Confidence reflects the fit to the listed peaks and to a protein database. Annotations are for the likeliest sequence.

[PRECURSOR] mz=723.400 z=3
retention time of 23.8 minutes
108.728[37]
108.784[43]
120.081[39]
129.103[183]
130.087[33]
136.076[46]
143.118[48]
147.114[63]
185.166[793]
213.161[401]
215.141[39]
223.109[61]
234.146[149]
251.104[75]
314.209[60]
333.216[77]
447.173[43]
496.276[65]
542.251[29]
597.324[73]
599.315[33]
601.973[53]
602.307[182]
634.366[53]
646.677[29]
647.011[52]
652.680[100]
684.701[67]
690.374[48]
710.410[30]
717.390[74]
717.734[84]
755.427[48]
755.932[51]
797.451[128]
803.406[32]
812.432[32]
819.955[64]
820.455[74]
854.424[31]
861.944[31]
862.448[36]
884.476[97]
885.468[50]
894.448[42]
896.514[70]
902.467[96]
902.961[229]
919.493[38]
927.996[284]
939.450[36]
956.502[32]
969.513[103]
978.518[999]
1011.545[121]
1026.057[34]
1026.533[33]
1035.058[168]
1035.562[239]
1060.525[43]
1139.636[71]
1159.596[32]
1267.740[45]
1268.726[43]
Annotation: 147.114 y(1) +K; 234.146 y(2) +S; 333.216 y(3) +V; 496.276 y(4) +Y; 597.324 y(5) +T; 710.410 y(6) +L; 797.451 y(7) +S; 896.514 y(8) +V; 1011.545 y(9) +D; 1139.636 y(10) +K; 1267.740 y(11) +K; 634.366 y(11)^2+; 755.427 y(13)^2+ +LE; 819.955 y(14)^2+ +E; 884.476 y(15)^2+ +E; 927.996 y(16)^2+ +S; 978.518 y(17)^2+ +T; 652.680 y(17)^3+; 1035.058 y(18)^2+ +L; 213.161 b(2) +VL; 314.209 b(3) +T; 129.103 y(1)-H2O; 130.087 y(1)-NH3; 690.374 y(12)-NH3^2+; 969.513 y(17)-H2O^2+; 1026.057 y(18)-H2O^2+; 185.166 a(2); 717.390 precursor-H2O^3+; 215.141 int(LT); 447.173 int(TSEE); 136.076 imm Y; 755.932 y(13)^2+ 13C; 820.455 y(14)^2+ 13C; 1035.562 y(18)^2+ 13C
Peptide call: VLTSEELEKKDVSLTYVSK
P(correct): 99%
Other contenders: nothing close
Calculated mass: 2167.1624 Da; Share of listed intensity explained: 75%; Backbone bonds with an ion: 17 of 18; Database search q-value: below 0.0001; Measured neutral mass: 2167.178 Da

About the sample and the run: Recorded for this sample: material: cells; genotype: wild type; treatment: electron donor: methanol; dose: 20 mM; medium: sulfate basal medium with cobalt and vitamin B12; time: mid-exponential phase. Digestion: trypsin. Run on Orbitrap Exploris 480, fragmented with HCD.